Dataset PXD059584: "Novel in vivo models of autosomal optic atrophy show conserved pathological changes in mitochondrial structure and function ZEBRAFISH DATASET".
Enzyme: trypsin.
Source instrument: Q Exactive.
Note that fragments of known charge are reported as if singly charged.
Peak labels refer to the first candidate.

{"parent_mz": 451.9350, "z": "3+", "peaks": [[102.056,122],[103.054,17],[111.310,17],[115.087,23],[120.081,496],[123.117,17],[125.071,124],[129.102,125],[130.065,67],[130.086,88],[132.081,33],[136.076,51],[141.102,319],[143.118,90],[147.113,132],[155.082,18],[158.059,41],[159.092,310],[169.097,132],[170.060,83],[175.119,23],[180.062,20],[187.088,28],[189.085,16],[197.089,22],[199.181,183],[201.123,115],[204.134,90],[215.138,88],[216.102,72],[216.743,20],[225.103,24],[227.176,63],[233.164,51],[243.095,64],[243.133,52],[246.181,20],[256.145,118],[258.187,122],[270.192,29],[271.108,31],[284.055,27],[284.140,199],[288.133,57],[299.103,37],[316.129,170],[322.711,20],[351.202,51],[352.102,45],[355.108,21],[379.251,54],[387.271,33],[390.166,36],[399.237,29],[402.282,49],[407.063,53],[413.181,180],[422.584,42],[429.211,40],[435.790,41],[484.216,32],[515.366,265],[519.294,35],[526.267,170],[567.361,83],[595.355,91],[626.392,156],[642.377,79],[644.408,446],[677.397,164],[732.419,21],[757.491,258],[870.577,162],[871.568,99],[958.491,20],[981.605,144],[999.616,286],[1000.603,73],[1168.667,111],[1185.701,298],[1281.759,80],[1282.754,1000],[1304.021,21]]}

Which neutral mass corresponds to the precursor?
The neutral mass is 1352.783 Da, from (m/z − 1.00728) × 3.

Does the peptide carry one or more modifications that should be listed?
No modification to report.

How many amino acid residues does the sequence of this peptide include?
It has 11 residues.

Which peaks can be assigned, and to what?
147.113 -> y1 +K, 246.181 -> y2 +V, 402.282 -> y3 +R, 515.366 -> y4 +L, 258.187 -> y4²⁺, 644.408 -> y5 +E, 322.711 -> y5²⁺, 757.491 -> y6 +L, 379.251 -> y6²⁺, 870.577 -> y7 +L, 435.790 -> y7²⁺, 999.616 -> y8 +E, 1185.701 -> y9 +W, 1282.754 -> y10 +P, 169.097 -> b2 +AP, 484.216 -> b4 +WE, 129.102 -> y1-H2O, 130.086 -> y1-NH3, 626.392 -> y5-H2O, 981.605 -> y8-H2O, 1168.667 -> y9-NH3, 141.102 -> a2, 677.397 -> prec²⁺, 199.181 -> internal LL-CO, 215.138 -> internal EL-CO, 227.176 -> internal LL, 243.133 -> internal EL, 256.145 -> internal PW-CO, 270.192 -> internal LR, 284.140 -> internal PW, 288.133 -> internal WE-CO, 316.129 -> internal WE, 399.237 -> internal ELR, 413.181 -> internal PWE, 429.211 -> internal WEL, 526.267 -> internal PWEL, 102.056 -> Imm-E, 159.092 -> Imm-W

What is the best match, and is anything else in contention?
APWELLELRVK, probability 99%

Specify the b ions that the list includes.
b2 and b4.

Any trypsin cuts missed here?
It contains 1, located after R9.

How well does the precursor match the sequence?
Against the calculated m/z of 451.9345, the error is +1.1 ppm.

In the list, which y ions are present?
y1, y2, y3, y4, y5, y6, y7, y8, y9 and y10.